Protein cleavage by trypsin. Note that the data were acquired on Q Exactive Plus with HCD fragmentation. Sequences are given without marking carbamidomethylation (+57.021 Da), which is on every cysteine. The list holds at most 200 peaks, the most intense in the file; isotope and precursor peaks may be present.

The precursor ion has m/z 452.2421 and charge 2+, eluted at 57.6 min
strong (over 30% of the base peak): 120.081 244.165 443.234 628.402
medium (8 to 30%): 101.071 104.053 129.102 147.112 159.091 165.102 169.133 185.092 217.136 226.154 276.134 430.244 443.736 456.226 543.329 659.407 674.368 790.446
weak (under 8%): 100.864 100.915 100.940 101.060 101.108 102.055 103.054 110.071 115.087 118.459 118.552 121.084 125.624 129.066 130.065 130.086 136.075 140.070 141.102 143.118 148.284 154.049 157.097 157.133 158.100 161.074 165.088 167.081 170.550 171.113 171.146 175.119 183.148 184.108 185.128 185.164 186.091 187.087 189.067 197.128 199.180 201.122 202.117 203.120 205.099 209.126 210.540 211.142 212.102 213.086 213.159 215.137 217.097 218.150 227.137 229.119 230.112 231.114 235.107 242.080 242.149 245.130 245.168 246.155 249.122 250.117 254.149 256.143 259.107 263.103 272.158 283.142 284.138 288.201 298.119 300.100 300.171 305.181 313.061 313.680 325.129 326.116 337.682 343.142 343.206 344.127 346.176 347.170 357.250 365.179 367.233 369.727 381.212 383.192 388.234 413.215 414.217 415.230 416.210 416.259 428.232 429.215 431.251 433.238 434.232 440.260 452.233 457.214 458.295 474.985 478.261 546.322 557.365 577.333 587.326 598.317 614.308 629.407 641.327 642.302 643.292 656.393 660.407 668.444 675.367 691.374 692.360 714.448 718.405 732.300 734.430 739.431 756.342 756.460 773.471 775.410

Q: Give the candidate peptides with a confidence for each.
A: QTMLWPK
Match confidence: 99%

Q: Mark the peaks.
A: 244.165 [y2], 443.234 [p-H2O++], 147.112 [y1], 430.244 [y3], 104.053 [Imm-M], 129.102 [y1-H2O], 226.154 [y2-H2O], 456.226 [b4-H2O], 159.091 [Imm-W], 674.368 [y5], 443.736 [p-H2O++ M+1], 543.329 [y4], 101.071 [a1], 212.102 [b2-H2O], 642.302 [b5-H2O], 130.086 [y1-NH3], 343.142 [b3-H2O], 344.127 [b3-NH3], 775.410 [y6], 245.168 [y2 M+1], 643.292 [b5-NH3], 101.108 [Imm-K], 213.086 [b2-NH3], 675.367 [y5 M+1], 431.251 [y3 M+1], 227.137 [y2-NH3], 202.117 [a2], 413.215 [y3-NH3], 457.214 [b4-NH3], 346.176 [internal-TML], 230.112 [b2]

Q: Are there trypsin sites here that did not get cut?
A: None.

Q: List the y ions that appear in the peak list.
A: y1, y2, y3, y4, y5 and y6.

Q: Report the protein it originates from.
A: Methyltransferase (AXG93_3791s1070, A0A176WNM5), residues 157 to 163.